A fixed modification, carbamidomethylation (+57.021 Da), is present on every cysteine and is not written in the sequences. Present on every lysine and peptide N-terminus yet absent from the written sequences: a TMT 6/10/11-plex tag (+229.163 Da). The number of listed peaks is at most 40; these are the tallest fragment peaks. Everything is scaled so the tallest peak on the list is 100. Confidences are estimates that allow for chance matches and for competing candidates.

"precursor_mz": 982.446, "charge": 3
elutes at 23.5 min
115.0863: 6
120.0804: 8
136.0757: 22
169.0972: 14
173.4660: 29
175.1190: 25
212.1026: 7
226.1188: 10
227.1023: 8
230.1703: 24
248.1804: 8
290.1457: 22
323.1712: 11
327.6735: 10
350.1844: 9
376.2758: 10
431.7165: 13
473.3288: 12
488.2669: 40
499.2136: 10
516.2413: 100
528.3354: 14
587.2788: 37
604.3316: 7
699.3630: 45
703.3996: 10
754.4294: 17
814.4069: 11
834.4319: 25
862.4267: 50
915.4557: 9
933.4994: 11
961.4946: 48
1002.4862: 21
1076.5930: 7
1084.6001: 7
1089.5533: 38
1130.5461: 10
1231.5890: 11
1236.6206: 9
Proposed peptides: {"SGNPNYVQFCGNM[+15.9949]TQSTNLAPEDR": "90%"}
PTMs: oxidation on M13; Formula: C119[13C]4H190N35[15N]O44S2; Calculated monoisotopic mass: 2944.3283 Da; Explained intensity: 77%; Backbone bonds with an ion: 15 of 23; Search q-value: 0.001; Organism: Chaetomium thermophilum; Order not shown by the fragments: S1-N3, P4-N5, C10-M13, N18-L19, P21-E22
Peak identities: 120.0804 [Imm-F], 136.0757 [Imm-Y], 169.0972 [internal AP], 175.1190 [y1], 212.1026 [internal NP], 227.1023 [internal PE], 230.1703 [tag ion], 290.1457 [y2], 488.2669 [b3], 499.2136 [y4-NH3], 516.2413 [y4], 587.2788 [y5], 699.3630 [b5], 814.4069 [y7], 834.4319 [a6], 862.4267 [b6], 915.4557 [y8], 933.4994 [a7], 961.4946 [b7], 1002.4862 [y9], 1089.5533 [b8], 1130.5461 [y10], 1231.5890 [y11], 1236.6206 [b9]

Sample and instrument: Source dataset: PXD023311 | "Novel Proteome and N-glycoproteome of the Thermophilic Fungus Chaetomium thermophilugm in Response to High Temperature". The specimen is from Thermochaetoides thermophila. Digestion protease: trypsin. The instrument was Q Exactive Plus, and the fragmentation method was HCD.